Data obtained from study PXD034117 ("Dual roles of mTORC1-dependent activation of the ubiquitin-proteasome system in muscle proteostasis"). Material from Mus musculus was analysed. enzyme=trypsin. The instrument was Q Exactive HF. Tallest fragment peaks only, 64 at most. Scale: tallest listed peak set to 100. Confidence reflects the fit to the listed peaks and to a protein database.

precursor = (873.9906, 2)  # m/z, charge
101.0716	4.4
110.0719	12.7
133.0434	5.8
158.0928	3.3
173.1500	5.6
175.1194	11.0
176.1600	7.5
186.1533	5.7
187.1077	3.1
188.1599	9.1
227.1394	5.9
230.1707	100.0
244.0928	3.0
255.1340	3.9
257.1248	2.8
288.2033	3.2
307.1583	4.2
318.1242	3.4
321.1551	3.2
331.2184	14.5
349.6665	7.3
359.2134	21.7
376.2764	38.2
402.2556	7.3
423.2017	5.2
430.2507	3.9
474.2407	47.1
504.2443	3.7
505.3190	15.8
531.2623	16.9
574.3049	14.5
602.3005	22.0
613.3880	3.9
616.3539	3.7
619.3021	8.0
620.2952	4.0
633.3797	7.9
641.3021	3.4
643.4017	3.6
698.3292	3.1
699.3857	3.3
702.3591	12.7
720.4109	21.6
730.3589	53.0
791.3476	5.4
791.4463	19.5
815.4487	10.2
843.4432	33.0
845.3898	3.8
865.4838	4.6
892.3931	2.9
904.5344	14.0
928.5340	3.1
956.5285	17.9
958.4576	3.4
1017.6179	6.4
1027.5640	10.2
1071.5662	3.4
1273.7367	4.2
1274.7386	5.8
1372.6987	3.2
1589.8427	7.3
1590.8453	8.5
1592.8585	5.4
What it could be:
1) [+229.1629]-EDGAQLLASQEK[+229.1629] (prob. 0.99)
Mods: a TMT 6/10/11-plex tag on the N-terminus and a TMT 6/10/11-plex tag on K12
Chemical formula: C69[13C]8H129N17[15N]2O26
Calculated monoisotopic mass: 1745.9565 Da
Share of listed intensity explained: 73%
Bonds covered: 11 of 11
Protein match: Large ribosomal subunit protein mL65 (Mrps30, Q9D0G0)
Location: 425-436
Protein's organism: Mus musculus
Neutral mass: 1745.967 Da
Fragment ions: immonium Q 101.07; cleaved tag 230.17; int DGA 244.09; int GAQ 257.12; a1 331.22; b1 359.21; y1 376.28; b2 474.24; y2 505.32; b3 531.26; a4 574.30; b4 602.30; y3-NH3 616.35; y3 633.38; a5 702.36; y4 720.41; b5 730.36; y5 791.45; a6 815.45; b6 843.44; y6 904.53; a7 928.53; b7 956.53; y7 1017.62; b8 1027.56; y10 1273.74; y10 isotope 1274.74